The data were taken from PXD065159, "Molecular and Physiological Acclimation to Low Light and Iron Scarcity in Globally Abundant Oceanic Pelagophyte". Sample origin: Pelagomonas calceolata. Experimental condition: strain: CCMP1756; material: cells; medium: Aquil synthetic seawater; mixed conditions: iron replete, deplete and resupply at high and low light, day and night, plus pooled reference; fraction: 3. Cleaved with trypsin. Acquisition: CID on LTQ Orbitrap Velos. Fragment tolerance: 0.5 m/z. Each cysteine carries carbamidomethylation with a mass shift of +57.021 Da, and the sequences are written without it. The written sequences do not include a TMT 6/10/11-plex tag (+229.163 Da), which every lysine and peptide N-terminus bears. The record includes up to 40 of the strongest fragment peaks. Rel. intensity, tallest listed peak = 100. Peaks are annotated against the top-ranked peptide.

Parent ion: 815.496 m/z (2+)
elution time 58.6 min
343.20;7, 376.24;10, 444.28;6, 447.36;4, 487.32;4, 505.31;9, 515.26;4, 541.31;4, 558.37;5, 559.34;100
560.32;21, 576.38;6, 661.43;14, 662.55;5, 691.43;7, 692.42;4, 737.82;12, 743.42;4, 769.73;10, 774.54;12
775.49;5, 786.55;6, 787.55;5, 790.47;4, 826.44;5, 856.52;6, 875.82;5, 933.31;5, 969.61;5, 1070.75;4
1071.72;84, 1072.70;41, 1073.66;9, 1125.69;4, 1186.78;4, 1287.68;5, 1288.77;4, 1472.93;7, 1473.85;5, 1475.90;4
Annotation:
376.24 → y1
505.31 → y2
661.43 → y4
774.54 → y5
1071.72 → y8
1186.78 → y9
1287.68 → y10
343.20 → b1
444.28 → b2
559.34 → b3
743.42 → b5
856.52 → b6
969.61 → b7
1125.69 → b9
487.32 → y2-H2O
541.31 → b3-H2O
560.32 → b3 isotope
662.55 → y4 isotope
775.49 → y5 isotope
1072.70 → y8 isotope
1288.77 → y10 isotope
Interpretation: LTDPSILGVEK
Certainty: very high
Other contenders: none
Bonds covered: 8 of 10
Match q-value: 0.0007
Precursor neutral mass: 1628.977 Da
Order not shown by the fragments: P4-S5, G8-V9